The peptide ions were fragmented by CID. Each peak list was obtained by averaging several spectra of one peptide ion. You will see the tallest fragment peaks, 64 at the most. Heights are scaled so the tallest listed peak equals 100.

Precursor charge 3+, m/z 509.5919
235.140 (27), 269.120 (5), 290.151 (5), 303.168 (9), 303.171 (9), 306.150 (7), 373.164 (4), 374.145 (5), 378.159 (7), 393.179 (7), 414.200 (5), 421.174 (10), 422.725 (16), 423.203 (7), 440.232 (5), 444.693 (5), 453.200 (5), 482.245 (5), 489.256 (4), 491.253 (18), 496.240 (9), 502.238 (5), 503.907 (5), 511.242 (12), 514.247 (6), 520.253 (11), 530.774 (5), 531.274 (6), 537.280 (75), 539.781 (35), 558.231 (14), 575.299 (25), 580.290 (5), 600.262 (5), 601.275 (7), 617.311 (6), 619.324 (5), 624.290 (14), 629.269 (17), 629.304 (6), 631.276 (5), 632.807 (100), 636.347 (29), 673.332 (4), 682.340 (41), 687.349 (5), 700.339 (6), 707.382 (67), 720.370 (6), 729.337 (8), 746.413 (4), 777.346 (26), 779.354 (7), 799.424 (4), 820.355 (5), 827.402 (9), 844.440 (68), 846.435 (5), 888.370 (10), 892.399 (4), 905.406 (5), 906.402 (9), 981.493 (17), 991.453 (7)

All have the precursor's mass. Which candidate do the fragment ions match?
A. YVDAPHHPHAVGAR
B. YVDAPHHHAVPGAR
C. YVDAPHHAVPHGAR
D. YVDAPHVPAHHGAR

Answer: C
How many b and y ions does each candidate match? 12 for A, 12 for B, 15 for C and 11 for D.

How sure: 99%
Marked peaks: 235.140 a2; 303.171 y3; 306.150 int(APH); 378.159 b3; 421.174 int(DAPH); 422.725 y8++; 423.203 y4-NH3; 440.232 y4; 491.253 y9++; 503.907 parent-NH3+++; 520.253 y5-NH3; 537.280 y5; 539.781 y10++; 575.299 y11++; 619.324 y6-NH3; 624.290 y12-NH3++; 632.807 y12++; 636.347 y6; 673.332 y13-H2O++; 682.340 y13++; 707.382 y7; 820.355 b7; 827.402 y8-NH3; 844.440 y8; 981.493 y9